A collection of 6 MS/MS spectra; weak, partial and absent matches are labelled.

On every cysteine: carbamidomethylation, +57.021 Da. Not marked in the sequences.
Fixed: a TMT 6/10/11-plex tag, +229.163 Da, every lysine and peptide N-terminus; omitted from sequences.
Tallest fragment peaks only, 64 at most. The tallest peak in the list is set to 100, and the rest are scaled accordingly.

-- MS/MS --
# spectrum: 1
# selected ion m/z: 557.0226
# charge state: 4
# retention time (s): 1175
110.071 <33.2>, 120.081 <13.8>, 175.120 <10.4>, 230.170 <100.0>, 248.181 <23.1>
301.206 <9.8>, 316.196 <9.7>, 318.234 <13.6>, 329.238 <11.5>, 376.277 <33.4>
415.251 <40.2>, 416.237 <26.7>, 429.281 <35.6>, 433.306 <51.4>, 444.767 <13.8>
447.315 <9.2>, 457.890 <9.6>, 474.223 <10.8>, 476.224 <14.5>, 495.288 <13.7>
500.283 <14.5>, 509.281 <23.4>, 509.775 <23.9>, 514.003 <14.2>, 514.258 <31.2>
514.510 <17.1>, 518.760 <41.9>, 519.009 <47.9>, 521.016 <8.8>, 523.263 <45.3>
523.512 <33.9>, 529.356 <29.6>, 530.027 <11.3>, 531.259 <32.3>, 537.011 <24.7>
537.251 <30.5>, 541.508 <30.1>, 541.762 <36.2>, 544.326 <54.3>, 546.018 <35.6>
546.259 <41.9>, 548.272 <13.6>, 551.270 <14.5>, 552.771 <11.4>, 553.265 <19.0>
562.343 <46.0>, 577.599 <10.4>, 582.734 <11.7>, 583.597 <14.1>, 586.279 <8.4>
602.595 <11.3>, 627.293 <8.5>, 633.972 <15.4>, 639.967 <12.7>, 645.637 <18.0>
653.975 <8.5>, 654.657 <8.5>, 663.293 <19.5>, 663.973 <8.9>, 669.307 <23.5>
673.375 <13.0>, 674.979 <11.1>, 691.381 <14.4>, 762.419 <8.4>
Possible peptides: no confident match

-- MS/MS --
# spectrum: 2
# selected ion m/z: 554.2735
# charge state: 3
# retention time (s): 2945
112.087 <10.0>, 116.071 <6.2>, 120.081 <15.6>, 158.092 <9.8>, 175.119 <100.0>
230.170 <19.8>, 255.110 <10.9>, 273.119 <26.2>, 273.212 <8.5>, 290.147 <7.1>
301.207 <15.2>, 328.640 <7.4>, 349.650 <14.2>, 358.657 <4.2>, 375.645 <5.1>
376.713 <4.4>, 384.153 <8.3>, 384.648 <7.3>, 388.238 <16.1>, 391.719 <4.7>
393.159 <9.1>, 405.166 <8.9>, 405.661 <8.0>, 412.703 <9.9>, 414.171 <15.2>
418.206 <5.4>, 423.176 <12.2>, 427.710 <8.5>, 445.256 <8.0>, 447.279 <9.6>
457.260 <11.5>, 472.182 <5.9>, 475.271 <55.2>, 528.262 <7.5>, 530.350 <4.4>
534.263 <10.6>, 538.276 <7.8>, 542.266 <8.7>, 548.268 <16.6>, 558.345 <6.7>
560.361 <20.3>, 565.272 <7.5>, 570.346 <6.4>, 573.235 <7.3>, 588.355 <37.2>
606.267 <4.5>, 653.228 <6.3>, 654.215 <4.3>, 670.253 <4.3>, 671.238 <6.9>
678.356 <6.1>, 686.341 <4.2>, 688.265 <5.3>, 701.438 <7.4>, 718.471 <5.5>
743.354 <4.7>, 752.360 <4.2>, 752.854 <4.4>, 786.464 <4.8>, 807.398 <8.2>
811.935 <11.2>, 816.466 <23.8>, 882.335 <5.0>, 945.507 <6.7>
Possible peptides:
#1 ASSIIDELFQDR with a calcium ion in place of two protons (+37.947 Da) (unlocalised) (0.90)
Assignments: 175.119 y(1) | 290.147 y(2) | 418.206 y(3) | 565.272 y(4) | 678.356 y(5) | 423.176 y(6)(2+) | 301.207 b(1) | 388.238 b(2) | 475.271 b(3) | 588.355 b(4) | 701.438 b(5) | 816.466 b(6) | 158.092 y(1)-17 | 273.119 y(2)-17 | 414.171 y(6)-18(2+) | 472.182 y(7)-17(2+) | 457.260 b(3)-18 | 570.346 b(4)-18 | 273.212 a(1) | 447.279 a(3) | 560.361 a(4) | 548.268 precursor-18(3+) | 112.087 immonium R-17 | 120.081 immonium F | 230.170 cleaved tag

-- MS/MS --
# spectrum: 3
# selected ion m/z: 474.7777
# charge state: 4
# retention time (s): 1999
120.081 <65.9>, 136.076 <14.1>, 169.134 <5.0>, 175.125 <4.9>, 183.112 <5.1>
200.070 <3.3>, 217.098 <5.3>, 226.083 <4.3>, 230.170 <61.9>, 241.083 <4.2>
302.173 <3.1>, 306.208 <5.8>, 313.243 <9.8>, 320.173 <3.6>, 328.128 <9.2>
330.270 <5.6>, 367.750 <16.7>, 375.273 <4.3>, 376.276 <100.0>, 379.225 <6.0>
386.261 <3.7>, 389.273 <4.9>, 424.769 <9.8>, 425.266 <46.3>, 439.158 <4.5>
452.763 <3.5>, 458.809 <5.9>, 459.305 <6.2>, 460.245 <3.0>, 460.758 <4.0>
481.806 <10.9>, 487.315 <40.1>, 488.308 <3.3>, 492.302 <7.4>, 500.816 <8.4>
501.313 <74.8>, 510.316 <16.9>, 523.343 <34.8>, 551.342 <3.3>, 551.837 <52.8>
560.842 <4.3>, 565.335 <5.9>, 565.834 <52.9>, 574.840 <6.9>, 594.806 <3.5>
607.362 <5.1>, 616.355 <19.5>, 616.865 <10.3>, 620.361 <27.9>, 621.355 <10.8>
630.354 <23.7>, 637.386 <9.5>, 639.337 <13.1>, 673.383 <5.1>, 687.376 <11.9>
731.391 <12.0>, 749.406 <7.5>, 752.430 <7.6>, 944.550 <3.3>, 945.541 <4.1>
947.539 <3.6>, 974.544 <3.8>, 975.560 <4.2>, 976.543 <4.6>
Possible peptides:
#1 FKDLGEE[Dehydrated]NFK (0.50)
#2 FKDLGE[Dehydrated]ENFK (0.40)
Assignments, taking the likeliest candidate: 376.276 y(1) | 523.343 y(2) | 637.386 y(3) | 367.750 b(2)(2+) | 425.266 b(3)(2+) | 481.806 b(4)(2+) | 510.316 b(5)(2+) | 574.840 b(6)(2+) | 630.354 b(7)(2+) | 687.376 b(8)(2+) | 620.361 y(3)-17 | 731.391 y(4)-17 | 501.313 b(5)-18(2+) | 565.834 b(6)-18(2+) | 621.355 b(7)-18(2+) | 226.083 int(E[Dehydrated]N) | 241.083 int(EE[Dehydrated]) | 120.081 immonium F | 230.170 cleaved tag

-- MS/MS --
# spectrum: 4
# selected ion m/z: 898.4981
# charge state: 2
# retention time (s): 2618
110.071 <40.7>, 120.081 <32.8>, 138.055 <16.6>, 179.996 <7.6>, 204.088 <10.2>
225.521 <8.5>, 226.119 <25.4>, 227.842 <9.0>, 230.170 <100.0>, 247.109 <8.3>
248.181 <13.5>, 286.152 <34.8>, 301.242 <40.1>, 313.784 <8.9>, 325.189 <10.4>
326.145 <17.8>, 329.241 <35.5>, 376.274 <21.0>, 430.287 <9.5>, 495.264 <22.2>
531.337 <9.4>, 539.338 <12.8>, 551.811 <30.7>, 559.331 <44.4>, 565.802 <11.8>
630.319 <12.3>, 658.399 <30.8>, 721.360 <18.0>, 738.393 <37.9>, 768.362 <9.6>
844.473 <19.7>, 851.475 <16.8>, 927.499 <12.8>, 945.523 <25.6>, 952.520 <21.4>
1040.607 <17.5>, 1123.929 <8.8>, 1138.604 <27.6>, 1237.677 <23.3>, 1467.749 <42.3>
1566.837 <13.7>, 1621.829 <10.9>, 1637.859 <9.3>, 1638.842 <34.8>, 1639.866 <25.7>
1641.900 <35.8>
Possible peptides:
#1 VTEVWTLPQVAGQ[Ammonia-loss]R (0.50)
#2 VTEVWTLPQ[Ammonia-loss]VAGQR (0.20)
Assignments, taking the likeliest candidate: 286.152 y(2) | 738.393 y(7) | 851.475 y(8) | 952.520 y(9) | 1138.604 y(10) | 1237.677 y(11) | 1467.749 y(13) | 329.241 b(1) | 430.287 b(2) | 559.331 b(3) | 658.399 b(4) | 844.473 b(5) | 945.523 b(6) | 326.145 y(3)-17 | 721.360 y(7)-17 | 1040.607 b(7)-18 | 301.242 a(1) | 531.337 a(3) | 226.119 int(PQ) | 325.189 int(PQV) | 230.170 cleaved tag

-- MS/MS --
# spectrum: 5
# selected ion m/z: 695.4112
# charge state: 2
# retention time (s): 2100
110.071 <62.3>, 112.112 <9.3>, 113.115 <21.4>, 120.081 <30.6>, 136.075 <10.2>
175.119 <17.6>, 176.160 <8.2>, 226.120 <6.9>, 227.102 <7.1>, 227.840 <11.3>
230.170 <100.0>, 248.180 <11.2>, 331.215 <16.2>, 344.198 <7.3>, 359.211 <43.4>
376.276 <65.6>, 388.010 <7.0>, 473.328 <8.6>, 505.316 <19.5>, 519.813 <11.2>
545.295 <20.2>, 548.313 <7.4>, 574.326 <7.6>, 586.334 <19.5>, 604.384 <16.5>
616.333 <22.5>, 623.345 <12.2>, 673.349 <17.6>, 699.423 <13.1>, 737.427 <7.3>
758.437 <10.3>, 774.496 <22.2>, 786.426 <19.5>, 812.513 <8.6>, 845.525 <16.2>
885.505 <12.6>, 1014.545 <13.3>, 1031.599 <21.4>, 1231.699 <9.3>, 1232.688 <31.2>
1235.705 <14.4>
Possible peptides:
#1 Q[Deamidated]WAGLVEK (0.99)
Assignments: 376.276 y(1) | 505.316 y(2) | 604.384 y(3) | 774.496 y(5) | 845.525 y(6) | 1031.599 y(7) | 359.211 b(1) | 545.295 b(2) | 616.333 b(3) | 673.349 b(4) | 786.426 b(5) | 885.505 b(6) | 1014.545 b(7) | 331.215 a(1) | 758.437 a(5) | 230.170 cleaved tag

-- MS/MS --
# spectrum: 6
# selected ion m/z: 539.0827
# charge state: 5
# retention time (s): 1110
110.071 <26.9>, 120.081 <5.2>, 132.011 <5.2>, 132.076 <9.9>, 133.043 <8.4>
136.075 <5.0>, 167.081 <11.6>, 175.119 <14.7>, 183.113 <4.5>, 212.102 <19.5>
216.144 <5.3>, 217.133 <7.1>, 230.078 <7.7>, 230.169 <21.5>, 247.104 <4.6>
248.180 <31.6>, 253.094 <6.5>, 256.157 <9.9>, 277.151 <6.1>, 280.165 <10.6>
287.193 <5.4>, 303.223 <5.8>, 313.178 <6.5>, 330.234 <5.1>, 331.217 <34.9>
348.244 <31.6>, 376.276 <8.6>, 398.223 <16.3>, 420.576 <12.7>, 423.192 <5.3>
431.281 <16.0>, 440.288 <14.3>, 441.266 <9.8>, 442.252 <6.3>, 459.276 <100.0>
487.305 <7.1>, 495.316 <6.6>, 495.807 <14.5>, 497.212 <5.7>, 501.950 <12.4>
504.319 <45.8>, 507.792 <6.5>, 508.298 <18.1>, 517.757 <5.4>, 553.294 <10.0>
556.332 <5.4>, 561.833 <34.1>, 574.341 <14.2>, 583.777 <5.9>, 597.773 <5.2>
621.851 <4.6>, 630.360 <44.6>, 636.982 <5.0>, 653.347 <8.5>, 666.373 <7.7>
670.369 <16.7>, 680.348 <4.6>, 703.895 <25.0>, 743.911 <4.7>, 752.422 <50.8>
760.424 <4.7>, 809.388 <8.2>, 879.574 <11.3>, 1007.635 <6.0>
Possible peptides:
#1 TQPNLDNCP[Oxidation]FHDQPHLKR (0.50)
Assignments: 175.119 y(1) | 879.574 y(5) | 440.288 y(5)(2+) | 1007.635 y(6) | 504.319 y(6)(2+) | 561.833 y(7)(2+) | 630.360 y(8)(2+) | 420.576 y(8)(3+) | 703.895 y(9)(2+) | 760.424 y(10)(2+) | 636.982 y(13)(3+) | 331.217 b(1) | 459.276 b(2) | 556.332 b(3) | 670.369 b(4) | 495.807 y(6)-17(2+) | 621.851 y(8)-17(2+) | 441.266 b(2)-18 | 442.252 b(2)-17 | 653.347 b(4)-17 | 303.223 a(1) | 431.281 a(2) | 212.102 int(PN) | 230.078 int(DN) | 253.094 int(HD) | 110.071 immonium H | 120.081 immonium F | 133.043 immonium C(cam) | 230.169 cleaved tag

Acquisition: This sample is of Homo sapiens origin. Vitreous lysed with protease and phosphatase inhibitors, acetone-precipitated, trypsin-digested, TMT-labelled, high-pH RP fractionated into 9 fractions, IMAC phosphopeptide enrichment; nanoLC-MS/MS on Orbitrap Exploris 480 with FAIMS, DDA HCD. Sample details: material: vitreous humor. The protein sample was treated with trypsin for digestion. The instrument in this experiment was Orbitrap Exploris 480; ions were fragmented by HCD.